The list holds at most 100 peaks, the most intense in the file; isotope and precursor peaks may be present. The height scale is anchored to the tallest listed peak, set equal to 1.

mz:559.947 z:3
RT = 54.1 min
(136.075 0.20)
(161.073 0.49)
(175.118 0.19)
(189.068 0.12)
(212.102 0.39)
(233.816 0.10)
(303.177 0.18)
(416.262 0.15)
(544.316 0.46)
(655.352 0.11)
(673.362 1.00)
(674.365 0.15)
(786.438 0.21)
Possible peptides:
#1 GMSEYPNLLEQIQR (confidence 99%)
Theoretical neutral mass: 1676.8192 Da
Intensity explained: 97%
Backbone bonds with an ion: 7 of 13
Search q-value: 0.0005
Residues the ladder does not order: G1-M2, S3-L8
Marked peaks:
673.362,y5
161.073,a2
544.316,y4
212.102,PN internal
786.438,y6
136.075,imm Y
175.118,y1
303.177,y2
674.365,y5 13C
416.262,y3
189.068,b2
655.352,y5-H2O

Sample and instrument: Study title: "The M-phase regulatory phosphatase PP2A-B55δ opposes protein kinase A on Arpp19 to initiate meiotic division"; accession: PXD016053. The sample was obtained from Xenopus laevis. Protein cleavage by trypsin. The instrument in this experiment was Q Exactive Plus.